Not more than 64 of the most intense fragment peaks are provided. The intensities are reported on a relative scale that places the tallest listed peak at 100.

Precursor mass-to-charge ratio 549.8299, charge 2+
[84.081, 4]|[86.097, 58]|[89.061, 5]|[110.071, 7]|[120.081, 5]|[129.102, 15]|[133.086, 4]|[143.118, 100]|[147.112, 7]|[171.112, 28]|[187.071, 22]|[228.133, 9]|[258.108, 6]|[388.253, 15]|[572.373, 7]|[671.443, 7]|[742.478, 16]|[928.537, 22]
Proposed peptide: GIGEAVALGLAK
Conf.: secure, 99%
Could also be: none
Formula: C49H87N13O15 | Calculated monoisotopic mass: 1097.6445 Da | Explained intensity: 94% | Cleavages seen: 7 of 11 | Protein match: Short chain dehydrogenase (CCNA_01728, A0A0H3C836) | Protein positions: 22-33 | Taxon: Caulobacter vibrioides | Residues the ladder does not order: G1-I2, A7-L8, G9-A11
Ions assigned:
* 147.112 = y1
* 388.253 = y4
* 572.373 = y6
* 671.443 = y7
* 742.478 = y8
* 928.537 = y10
* 171.112 = b2
* 228.133 = b3
* 129.102 = y1-H2O
* 143.118 = a2
* 187.071 = internal-GE
* 258.108 = internal-GEA
* 84.081 = immonium K-NH3
* 86.097 = immonium L/I

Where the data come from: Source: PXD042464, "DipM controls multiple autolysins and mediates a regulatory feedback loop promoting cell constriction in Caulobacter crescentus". The sample was obtained from Caulobacter vibrioides. Sample details: strain: NA1000 derivative; material: cells; extract: anti-FLAG co-immunoprecipitation after formaldehyde crosslinking. Digestion was done with trypsin. Spectra were acquired by HCD fragmentation; the instrument was Q Exactive Plus.